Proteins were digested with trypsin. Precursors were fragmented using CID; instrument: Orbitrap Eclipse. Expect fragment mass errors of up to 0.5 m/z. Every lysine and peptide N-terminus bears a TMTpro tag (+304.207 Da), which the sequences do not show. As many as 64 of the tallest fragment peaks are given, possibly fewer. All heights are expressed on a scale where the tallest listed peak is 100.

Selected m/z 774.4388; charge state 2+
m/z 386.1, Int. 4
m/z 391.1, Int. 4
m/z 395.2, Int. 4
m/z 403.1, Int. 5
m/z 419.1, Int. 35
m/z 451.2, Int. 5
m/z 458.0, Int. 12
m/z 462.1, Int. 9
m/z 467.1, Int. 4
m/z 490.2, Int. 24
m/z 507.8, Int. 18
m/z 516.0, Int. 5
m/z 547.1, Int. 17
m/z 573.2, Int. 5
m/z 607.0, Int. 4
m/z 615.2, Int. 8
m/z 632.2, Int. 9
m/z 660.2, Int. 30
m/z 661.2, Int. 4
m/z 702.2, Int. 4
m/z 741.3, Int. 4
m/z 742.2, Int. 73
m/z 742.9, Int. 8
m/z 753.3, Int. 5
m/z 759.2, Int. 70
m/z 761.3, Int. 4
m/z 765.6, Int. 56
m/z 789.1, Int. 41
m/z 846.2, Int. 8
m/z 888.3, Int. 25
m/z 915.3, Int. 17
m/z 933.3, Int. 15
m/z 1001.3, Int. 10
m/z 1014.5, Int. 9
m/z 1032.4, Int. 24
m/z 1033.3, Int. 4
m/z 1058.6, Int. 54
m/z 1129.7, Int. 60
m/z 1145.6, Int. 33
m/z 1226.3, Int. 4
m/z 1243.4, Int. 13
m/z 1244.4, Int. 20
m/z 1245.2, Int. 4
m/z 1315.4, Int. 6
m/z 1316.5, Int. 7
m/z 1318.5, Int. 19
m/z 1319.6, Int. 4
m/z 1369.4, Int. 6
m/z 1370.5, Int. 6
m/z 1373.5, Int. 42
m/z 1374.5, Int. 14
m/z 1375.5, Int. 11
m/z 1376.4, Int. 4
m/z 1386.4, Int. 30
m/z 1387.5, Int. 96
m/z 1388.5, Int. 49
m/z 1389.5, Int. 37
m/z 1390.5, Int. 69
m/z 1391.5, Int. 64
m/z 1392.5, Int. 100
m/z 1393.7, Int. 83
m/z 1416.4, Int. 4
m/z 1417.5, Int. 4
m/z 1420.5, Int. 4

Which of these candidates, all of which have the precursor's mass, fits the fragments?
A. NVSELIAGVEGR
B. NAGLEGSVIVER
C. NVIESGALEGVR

Candidate B, NAGLEGSVIVER.

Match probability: 99%
What each peak is: 386.1 (y3-NH3) | 391.1 (a1) | 403.1 (y3) | 419.1 (b1) | 462.1 (a2) | 490.2 (b2) | 516.0 (y4) | 547.1 (b3) | 615.2 (y5) | 632.2 (a4) | 660.2 (b4) | 661.2 (b4 isotope) | 702.2 (y6) | 741.3 (y7-H2O) | 759.2 (y7) | 761.3 (a5) | 765.6 (precursor-H2O^2+) | 789.1 (b5) | 846.2 (b6) | 888.3 (y8) | 915.3 (b7-H2O) | 933.3 (b7) | 1001.3 (y9) | 1014.5 (b8-H2O) | 1032.4 (b8) | 1033.3 (b8 isotope) | 1058.6 (y10) | 1129.7 (y11) | 1145.6 (b9) | 1244.4 (b10) | 1245.2 (b10 isotope) | 1373.5 (b11) | 1374.5 (b11 isotope)